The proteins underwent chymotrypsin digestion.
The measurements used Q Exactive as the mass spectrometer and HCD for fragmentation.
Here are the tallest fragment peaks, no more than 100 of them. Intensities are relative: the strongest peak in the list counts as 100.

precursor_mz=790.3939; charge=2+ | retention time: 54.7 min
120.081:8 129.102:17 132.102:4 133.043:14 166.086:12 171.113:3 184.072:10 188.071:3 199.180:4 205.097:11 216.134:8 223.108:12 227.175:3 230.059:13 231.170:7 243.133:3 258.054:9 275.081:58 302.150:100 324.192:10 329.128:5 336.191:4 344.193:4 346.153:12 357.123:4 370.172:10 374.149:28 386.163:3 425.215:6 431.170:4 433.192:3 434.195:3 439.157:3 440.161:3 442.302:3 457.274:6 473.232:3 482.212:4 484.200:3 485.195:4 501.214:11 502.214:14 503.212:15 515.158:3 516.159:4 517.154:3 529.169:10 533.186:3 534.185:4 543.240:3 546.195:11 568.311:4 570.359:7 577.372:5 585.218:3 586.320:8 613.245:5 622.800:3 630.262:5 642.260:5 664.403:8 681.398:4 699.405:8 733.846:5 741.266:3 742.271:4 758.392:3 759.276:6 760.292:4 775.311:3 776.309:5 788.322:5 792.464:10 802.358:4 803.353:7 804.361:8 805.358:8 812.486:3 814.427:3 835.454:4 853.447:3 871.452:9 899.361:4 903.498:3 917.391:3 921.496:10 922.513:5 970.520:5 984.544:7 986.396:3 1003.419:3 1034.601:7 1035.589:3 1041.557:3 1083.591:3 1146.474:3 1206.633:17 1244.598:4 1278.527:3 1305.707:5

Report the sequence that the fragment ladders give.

Precursor record: m/z 790.3939 | charge 2+ | neutral mass 1578.773 Da.

With water plus a proton (19.018) as the starting point, the y ladder from the C-terminus reads:
y1 166.086: +147.068 = F
y2 223.108: +57.022 = G
y3 336.191: +113.083 = L/I
y5 577.372: +241.181 = a gap consistent with K + L/I
y6 664.403: +87.031 = S
y? 792.464: +128.061 = a gap consistent with Q, or A + G
y? 921.496: +129.032 = E
y? 1206.633: +285.137 = a gap consistent with E + R, or V + W
y? 1305.707: +99.074 = V
From the final y ion to the whole peptide (MH+): 274.07 = a gap consistent with C(+57.02) + N

Take a proton (1.007) as the start and read the b series from the N-terminus:
b2 275.081: +274.074 = a gap consistent with C(+57.02) + N
b3 374.149: +99.068 = V
b4 431.170: +57.021 = G
b5 546.195: +115.025 = D
b7 788.322: +242.127 = a gap consistent with E + L/I, or K + N
b? 1003.419: +215.097 = a gap consistent with N + T, or Q + S
b? 1244.598: +241.179 = a gap consistent with K + L/I
Mass difference, last b ion to MH+ minus H2O: 317.17 = an unassigned stretch

Given the precursor mass, the b ion at 546.195 and the y ion at 921.496 break bonds that are 113.10 apart: L/I

So far the sequence reads [274.074 Da]VGDLE[128.061 Da]S[241.179 Da]LGF, with masses in place of the unread parts. Read L as L or I.

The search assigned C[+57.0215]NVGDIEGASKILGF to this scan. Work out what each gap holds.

C[+57.0215]N accounts for the 274.074 gap (calc. 274.074).
GA accounts for the 128.061 gap (calc. 128.059).
KI accounts for the 241.179 gap (calc. 241.179).
The whole peptide comes to 1578.771 Da, against 1578.773 measured.

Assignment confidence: confident, 99%
Peaks accounted for: 275.081 [b2], 374.149 [b3], 1206.633 [y12], 133.043 [a1], 223.108 [y2], 166.086 [y1], 346.153 [a3], 205.097 [y2-H2O], 546.195 [b5], 792.464 [y8], 529.169 [b5-NH3], 921.496 [y9], 258.054 [b2-NH3], 120.081 [immonium F], 664.403 [y6], 1034.601 [y10], 1305.707 [y13], 788.322 [b7], 642.260 [b6-NH3], 577.372 [y5], 1244.598 [b12], 431.170 [b4], 336.191 [y3], 899.361 [b9-NH3], 357.123 [b3-NH3], 344.193 [internal GASK], 1003.419 [b10], 903.498 [y9-H2O], 442.302 [internal SKIL], 986.396 [b10-NH3], 622.800 [b12^2]